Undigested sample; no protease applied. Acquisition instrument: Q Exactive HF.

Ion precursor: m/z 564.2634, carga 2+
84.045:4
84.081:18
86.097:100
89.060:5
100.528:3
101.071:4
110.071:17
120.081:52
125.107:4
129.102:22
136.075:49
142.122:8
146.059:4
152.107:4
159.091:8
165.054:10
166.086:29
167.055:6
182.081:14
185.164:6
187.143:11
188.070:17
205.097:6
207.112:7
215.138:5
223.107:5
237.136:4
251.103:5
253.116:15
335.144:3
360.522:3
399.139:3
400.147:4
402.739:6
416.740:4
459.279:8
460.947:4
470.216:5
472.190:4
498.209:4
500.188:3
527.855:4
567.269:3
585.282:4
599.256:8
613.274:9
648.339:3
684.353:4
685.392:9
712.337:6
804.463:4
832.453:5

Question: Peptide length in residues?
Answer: Length: 9 residues.

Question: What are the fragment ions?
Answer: 166.086 -> y1+, 253.116 -> y2+, 215.138 -> b2+, 613.274 -> b5+, 712.337 -> b6+, 648.339 -> b6-CH4SO+, 187.143 -> a2+, 585.282 -> a5+, 223.107 -> int. YS-CO, 237.136 -> int. HV, 251.103 -> int. YS, 498.209 -> int. M(+15.99)NHV, 500.188 -> int. TM(+15.99)NH, 86.097 -> Imm-L/I, 110.071 -> Imm-H, 120.081 -> Imm-F, 136.075 -> Imm-Y

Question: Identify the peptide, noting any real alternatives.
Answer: LTM(+15.99)NHVYSF (95%)

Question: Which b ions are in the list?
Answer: b2, b5 and b6.

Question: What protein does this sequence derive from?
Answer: Nck-associated protein 1-like (NCKAP1L, P55160), residues 688 to 696.

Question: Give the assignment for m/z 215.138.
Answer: The ion b2+ accounts for m/z 215.138: the first 2 residues (LT), charge 1+.